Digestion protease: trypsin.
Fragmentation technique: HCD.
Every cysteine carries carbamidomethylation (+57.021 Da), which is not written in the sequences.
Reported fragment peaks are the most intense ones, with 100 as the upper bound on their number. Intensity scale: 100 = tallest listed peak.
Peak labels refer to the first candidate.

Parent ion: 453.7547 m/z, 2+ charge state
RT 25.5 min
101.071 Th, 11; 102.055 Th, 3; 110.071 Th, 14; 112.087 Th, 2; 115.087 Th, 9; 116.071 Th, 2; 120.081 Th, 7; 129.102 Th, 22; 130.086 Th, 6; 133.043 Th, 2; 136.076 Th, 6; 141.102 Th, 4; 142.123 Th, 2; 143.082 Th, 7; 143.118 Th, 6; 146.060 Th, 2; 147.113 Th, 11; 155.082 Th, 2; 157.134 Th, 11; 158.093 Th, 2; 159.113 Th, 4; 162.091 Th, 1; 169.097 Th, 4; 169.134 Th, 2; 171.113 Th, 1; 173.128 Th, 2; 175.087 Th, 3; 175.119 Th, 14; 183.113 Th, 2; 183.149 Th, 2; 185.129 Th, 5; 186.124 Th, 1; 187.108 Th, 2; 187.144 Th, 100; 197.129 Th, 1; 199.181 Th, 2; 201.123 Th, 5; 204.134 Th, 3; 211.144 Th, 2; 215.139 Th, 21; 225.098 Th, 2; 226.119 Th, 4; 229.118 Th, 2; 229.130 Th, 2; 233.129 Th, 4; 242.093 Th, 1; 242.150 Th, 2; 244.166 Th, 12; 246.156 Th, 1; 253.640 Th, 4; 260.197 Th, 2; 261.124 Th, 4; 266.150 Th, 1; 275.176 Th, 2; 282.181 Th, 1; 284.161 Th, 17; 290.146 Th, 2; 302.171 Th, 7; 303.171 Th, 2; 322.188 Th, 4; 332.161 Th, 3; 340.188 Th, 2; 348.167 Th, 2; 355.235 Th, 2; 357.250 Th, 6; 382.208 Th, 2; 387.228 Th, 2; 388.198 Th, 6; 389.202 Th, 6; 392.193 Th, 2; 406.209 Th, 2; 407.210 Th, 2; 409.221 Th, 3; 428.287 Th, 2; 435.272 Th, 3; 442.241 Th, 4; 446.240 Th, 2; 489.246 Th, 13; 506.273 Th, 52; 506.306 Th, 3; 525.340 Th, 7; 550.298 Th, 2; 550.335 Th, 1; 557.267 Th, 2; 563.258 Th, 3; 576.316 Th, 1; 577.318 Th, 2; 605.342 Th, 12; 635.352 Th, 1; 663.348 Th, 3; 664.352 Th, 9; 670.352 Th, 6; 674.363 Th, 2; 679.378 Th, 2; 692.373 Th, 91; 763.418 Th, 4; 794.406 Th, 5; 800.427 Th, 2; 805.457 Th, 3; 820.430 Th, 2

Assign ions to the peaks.
175.119 [y1]; 246.156 [y2]; 409.221 [y3]; 506.273 [y4]; 253.640 [y4++]; 605.342 [y5]; 303.171 [y5++]; 692.373 [y6]; 805.457 [y7]; 215.139 [b2]; 302.171 [b3]; 158.093 [y1-NH3]; 229.130 [y2-NH3]; 392.193 [y3-NH3]; 489.246 [y4-NH3]; 674.363 [y6-H2O]; 197.129 [b2-H2O]; 284.161 [b3-H2O]; 187.144 [a2]; 159.113 [SV-CO internal]; 169.097 [SV-H2O internal]; 173.128 [LS-CO internal]; 183.113 [LS-H2O internal]; 187.108 [SV internal]; 201.123 [LS internal]; 233.129 [PY-CO internal]; 261.124 [PY internal]; 332.161 [PYA internal]; 112.087 [imm. R-NH3]; 136.076 [imm. Y]

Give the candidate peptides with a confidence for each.
- TLSVPYAR (very strong, 99%)

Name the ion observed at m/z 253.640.
m/z 253.640 corresponds to y4++, i.e. the last 4 residues (PYAR), charge 2+.

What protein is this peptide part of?
Phosphatidylinositol-glycan-specific phospholipase D (Gpld1, O70362), residues 370 to 377.

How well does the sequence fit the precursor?
Referenced to the computed m/z of 453.7558, the error is -2.4 ppm.